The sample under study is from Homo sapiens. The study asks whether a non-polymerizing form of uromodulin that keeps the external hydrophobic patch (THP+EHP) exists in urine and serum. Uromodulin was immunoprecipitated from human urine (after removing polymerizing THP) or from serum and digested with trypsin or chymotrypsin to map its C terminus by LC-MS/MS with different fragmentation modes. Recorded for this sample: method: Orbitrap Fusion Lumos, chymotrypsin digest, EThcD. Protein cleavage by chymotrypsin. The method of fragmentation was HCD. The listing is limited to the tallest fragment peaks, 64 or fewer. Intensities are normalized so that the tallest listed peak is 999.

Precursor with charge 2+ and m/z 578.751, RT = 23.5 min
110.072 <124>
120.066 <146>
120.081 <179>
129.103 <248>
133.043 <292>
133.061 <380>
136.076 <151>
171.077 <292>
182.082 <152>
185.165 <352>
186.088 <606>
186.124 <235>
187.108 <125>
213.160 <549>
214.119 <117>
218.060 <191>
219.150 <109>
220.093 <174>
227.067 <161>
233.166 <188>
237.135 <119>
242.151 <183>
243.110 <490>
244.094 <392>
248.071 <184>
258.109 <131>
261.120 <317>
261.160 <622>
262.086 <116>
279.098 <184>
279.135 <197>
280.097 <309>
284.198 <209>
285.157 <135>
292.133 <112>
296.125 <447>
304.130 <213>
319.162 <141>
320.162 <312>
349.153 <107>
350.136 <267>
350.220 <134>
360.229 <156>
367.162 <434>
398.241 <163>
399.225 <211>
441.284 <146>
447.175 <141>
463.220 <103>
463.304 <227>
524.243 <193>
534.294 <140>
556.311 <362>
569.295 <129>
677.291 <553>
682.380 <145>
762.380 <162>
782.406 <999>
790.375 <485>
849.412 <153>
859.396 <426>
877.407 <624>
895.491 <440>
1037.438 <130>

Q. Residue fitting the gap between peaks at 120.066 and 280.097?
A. The spacing of 160.031 matches cysteine (C) with carbamidomethylation, whose residue mass is 160.031.

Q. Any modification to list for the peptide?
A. Yes, the peptide has carbamidomethylation on C8.

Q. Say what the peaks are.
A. y1 = 120.066; y2 = 280.097; b5 = 677.291; b6 = 790.375; b7 = 877.407; b8 = 1037.438; y2-18 = 262.086; b7-18 = 859.396; a6 = 762.380; a7 = 849.412; immonium F = 120.081; immonium C(cam) = 133.043

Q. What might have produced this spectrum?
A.
* FRDEELSC[+57.0215]T (99%)

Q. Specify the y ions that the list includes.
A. y1 and y2.

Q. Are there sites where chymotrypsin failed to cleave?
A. 2, located after F1 and L6.

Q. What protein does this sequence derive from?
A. Alpha-1-antichymotrypsin (SERPINA3, P01011), residues 254 to 262.

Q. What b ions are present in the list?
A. b5, b6, b7 and b8.